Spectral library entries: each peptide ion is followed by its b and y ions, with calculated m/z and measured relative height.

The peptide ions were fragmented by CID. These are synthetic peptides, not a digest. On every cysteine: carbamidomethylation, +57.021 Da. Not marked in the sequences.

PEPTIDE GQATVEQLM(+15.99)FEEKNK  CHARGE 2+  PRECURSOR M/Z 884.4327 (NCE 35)
261.156 12 y2
358.172 6 b4
389.251 25 y3
457.241 6 b5
518.293 38 y4
586.283 6 b6
647.336 31 y5
656.316 6 y10²⁺
705.850 19 y11²⁺
714.342 12 b7
756.374 62 y12²⁺
791.893 94 y13²⁺
794.404 62 y6
811.380 19 b14²⁺
827.426 25 b8
941.440 50 y7
974.461 19 b9
1054.524 50 y8
1121.530 12 b10
1182.582 50 y9
1250.572 25 b11
1311.625 100 y10
1379.615 25 b12
1410.693 31 y11
1507.710 12 b13
1511.741 12 y12
1582.778 12 y13
1621.753 6 b14

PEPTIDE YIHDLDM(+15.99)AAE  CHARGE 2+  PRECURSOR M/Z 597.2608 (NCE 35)
219.098 7 y2
290.135 3 y3
414.214 3 b3
437.170 3 y4
452.697 2 b7²⁺
488.216 24 b8²⁺
523.734 100 b9²⁺
529.241 2 b4
552.197 7 y5
642.325 6 b5
665.281 1 y6
757.352 5 b6
780.308 2 y7
904.387 10 b7
917.367 3 y8
975.424 25 b8
1046.461 42 b9

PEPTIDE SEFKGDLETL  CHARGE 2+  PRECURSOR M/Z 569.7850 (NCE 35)
217.082 19 b2
233.150 48 y2
362.192 6 y3
364.150 5 b3
453.714 3 b8²⁺
461.748 3 y8²⁺
475.276 5 y4
492.245 10 b4
504.238 98 b9²⁺
526.269 5 y9²⁺
647.325 5 y6
664.294 14 b6
775.420 6 y7
777.378 17 b7
906.420 100 b8
922.488 38 y8
1007.468 17 b9

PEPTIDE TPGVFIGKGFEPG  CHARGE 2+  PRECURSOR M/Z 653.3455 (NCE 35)
199.108 2 b2
256.129 6 b3
302.135 2 y3
355.198 14 b4
476.250 2 y9²⁺
502.266 8 b5
506.225 2 y5
554.295 3 y11²⁺
567.303 15 b11²⁺
602.822 10 y12²⁺
615.350 21 b6
634.320 11 y6
672.372 2 b7
691.341 31 y7
800.466 7 b8
804.425 22 y8
857.488 1 b9
951.493 64 y9
1004.556 15 b10
1050.562 2 y10
1107.583 7 y11
1133.599 100 b11

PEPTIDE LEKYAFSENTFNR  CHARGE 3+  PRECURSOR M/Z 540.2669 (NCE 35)
175.119 8 y1
243.134 29 b2
269.143 4 y4²⁺
289.162 23 y2
303.168 1 b5²⁺
326.164 13 y5²⁺
371.229 9 b3
376.703 14 b6²⁺
390.685 8 y6²⁺
420.219 19 b7²⁺
434.201 27 y7²⁺
436.230 100 y3
484.740 55 b8²⁺
507.736 30 y8²⁺
534.292 31 b4
537.278 3 y4
592.285 55 b10²⁺
605.329 26 b5
624.786 8 y10²⁺
651.321 82 y5
665.819 6 b11²⁺
688.833 70 y11²⁺
722.841 5 b12²⁺
752.398 55 b6
753.355 51 y12²⁺
780.363 16 y6
839.430 27 b7
867.396 10 y7
968.472 22 b8
1082.515 8 b9

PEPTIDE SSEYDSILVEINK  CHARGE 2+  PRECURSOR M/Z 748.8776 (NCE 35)
261.156 10 y2
304.114 4 b3
374.240 16 y3
467.177 5 b4
503.282 100 y4
582.204 13 b5
597.324 2 y10²⁺
602.351 57 y5
661.846 6 y11²⁺
669.236 7 b6
705.362 4 y12²⁺
715.435 78 y6
782.320 20 b7
828.519 17 y7
895.404 25 b8
915.551 28 y8
994.473 50 b9
1030.578 33 y9
1123.515 16 b10
1193.641 23 y10
1236.599 13 b11
1322.684 4 y11
1350.642 4 b12

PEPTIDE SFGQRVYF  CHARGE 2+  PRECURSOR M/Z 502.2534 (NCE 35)
166.086 44 y1
235.108 25 b2
292.129 3 b3
329.150 48 y2
338.182 2 b6²⁺
385.203 7 y6²⁺
419.714 83 b7²⁺
420.188 17 b4
428.218 9 y3
458.737 7 y7²⁺
576.289 10 b5
584.319 8 y4
675.357 60 b6
712.378 5 y5
769.399 84 y6
838.421 100 b7

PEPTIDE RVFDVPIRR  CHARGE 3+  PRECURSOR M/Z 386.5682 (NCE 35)
175.119 3 y1
271.182 17 y4²⁺
320.716 100 y5²⁺
444.304 1 y3
492.293 2 b8²⁺
501.298 5 y8²⁺
518.272 62 b4
541.357 2 y4
617.341 2 b5

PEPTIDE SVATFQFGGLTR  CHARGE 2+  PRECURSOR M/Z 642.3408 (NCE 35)
187.108 4 b2
258.145 7 b3
276.167 14 y2
359.193 12 b4
389.251 9 y3
446.272 18 y4
463.248 10 y8²⁺
503.294 55 y5
506.261 10 b5
513.772 13 y9²⁺
549.291 100 y10²⁺
598.825 5 y11²⁺
634.320 45 b6
650.362 55 y6
778.421 66 y7
781.388 16 b7
838.409 6 b8
895.431 3 b9
925.489 48 y8
1008.515 9 b10
1026.537 36 y9
1097.574 35 y10
1109.563 6 b11

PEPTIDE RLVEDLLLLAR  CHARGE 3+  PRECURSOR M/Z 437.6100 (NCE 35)
175.119 3 y1
236.666 17 y4²⁺
246.156 24 y2
293.208 20 y5²⁺
349.750 6 y6²⁺
359.240 71 y3
363.711 14 b6²⁺
407.263 2 y7²⁺
420.253 100 b7²⁺
472.324 85 y4
476.795 54 b8²⁺
498.303 2 b4
533.337 24 b9²⁺
568.856 7 b10²⁺
577.861 2 y10²⁺
585.408 15 y5
613.330 11 b5
726.414 41 b6
839.499 22 b7
952.583 4 b8

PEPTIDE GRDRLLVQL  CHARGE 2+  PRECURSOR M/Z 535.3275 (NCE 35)
214.130 12 b2
243.133 38 b4²⁺
260.160 12 y2
329.157 69 b3
356.217 25 b6²⁺
405.751 38 b7²⁺
469.780 100 b8²⁺
485.258 12 b4
741.498 94 y6
856.525 38 y7

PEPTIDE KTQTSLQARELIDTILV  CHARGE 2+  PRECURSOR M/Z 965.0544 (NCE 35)
459.256 1 b4
546.288 1 b5
571.843 2 y10²⁺
628.852 5 b11²⁺
659.372 2 b6
673.413 2 y6
685.394 11 b12²⁺
692.414 1 y12²⁺
735.930 3 y13²⁺
742.907 30 b13²⁺
786.497 2 y7
787.431 3 b7
793.431 25 b14²⁺
849.973 95 b15²⁺
858.468 5 b8
901.007 6 y16²⁺
906.515 100 b16²⁺
915.540 10 y8
1014.569 3 b9
1071.641 4 y9
1142.678 4 y10
1143.612 5 b10
1256.696 7 b11
1270.737 3 y11
1369.780 11 b12
1383.821 2 y12
1470.853 2 y13
1484.807 4 b13
1571.900 2 y14
1698.938 1 b15
1699.959 1 y15